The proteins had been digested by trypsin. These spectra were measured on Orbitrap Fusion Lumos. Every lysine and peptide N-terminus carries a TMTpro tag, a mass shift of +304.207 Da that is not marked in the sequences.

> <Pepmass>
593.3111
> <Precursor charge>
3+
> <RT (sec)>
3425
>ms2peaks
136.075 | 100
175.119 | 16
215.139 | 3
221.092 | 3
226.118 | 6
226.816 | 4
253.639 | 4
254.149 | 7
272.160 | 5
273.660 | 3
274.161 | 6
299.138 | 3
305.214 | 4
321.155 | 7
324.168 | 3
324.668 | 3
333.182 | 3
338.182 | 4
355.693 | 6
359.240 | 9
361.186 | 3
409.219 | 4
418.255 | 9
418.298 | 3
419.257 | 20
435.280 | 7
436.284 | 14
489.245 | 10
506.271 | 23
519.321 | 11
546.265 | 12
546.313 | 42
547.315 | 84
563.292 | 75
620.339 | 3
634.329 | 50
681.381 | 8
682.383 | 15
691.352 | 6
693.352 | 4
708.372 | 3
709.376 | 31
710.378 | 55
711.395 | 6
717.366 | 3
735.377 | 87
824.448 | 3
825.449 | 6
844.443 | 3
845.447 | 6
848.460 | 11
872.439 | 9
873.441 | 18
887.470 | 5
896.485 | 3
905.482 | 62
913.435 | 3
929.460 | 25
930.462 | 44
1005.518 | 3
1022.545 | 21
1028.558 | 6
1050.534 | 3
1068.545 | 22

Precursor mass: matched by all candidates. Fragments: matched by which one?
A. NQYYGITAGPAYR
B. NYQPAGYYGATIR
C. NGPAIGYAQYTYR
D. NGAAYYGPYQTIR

Option A: NQYYGITAGPAYR. Tally of matched b and y ions: 16 for A, 4 for B, 3 for C and 3 for D.

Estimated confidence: 0.99
Explained peaks:
136.08,imm. Y
175.12,y1
215.14,int IT
221.09,int YG
226.12,int AGP
253.64,y4++
254.15,int GIT-H2O
272.16,int GIT
305.21,whole tag
321.16,y2-NH3
338.18,y2
409.22,y3
419.26,b1
489.25,y4-NH3
506.27,y4
519.32,a2
546.27,y5-NH3
547.32,b2
563.29,y5
634.33,y6
682.38,a3
693.35,b3-NH3
710.38,b3
717.37,y7-H2O
735.38,y7
845.45,a4
848.46,y8
873.44,b4
887.47,y9-H2O
905.48,y9
913.44,b5-NH3
930.46,b5
1050.53,y10-H2O
1068.55,y10